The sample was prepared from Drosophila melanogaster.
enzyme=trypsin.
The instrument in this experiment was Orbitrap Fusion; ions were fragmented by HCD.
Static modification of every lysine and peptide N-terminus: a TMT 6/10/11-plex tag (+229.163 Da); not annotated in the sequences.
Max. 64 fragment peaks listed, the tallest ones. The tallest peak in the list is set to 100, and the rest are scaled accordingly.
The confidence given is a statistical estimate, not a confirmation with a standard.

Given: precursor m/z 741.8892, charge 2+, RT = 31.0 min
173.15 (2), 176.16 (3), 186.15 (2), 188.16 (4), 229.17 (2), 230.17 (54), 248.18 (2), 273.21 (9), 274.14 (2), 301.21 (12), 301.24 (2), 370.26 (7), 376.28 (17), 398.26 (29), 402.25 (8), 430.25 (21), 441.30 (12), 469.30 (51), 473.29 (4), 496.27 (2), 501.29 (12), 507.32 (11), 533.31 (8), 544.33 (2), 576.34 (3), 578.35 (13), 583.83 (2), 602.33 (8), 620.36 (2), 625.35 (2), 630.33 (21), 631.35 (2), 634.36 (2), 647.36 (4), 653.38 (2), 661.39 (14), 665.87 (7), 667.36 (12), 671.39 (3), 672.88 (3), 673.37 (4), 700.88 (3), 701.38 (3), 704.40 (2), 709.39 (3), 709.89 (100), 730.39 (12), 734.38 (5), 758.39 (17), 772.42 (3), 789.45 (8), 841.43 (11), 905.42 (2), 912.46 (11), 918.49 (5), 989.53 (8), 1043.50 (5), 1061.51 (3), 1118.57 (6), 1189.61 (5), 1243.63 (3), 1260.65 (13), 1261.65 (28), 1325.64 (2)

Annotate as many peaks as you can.
709.89 is prec-64^2+; 230.17 is whole tag; 430.25 is b2; 630.33 is b4; 758.39 is b5; 376.28 is y1; 661.39 is y4-64; 578.35 is y3; 501.29 is b3; 301.21 is b1; 730.39 is a5; 912.46 is b7-64; 841.43 is b6-64; 507.32 is y2; 273.21 is a1; 402.25 is a2; 989.53 is y7-64; 789.45 is y5-64; 602.33 is a4; 1118.57 is y8-64; 1043.50 is b8-64; 918.49 is y6-64; 473.29 is a3; 905.42 is b6

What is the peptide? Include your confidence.
AEAEQM(ox)AMK
Confidence: high

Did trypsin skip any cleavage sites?
No, none.

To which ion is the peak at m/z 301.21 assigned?
For m/z 301.21, the assignment is b1: the first residue (A), charge 1+.

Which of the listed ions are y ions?
y1, y2 and y3.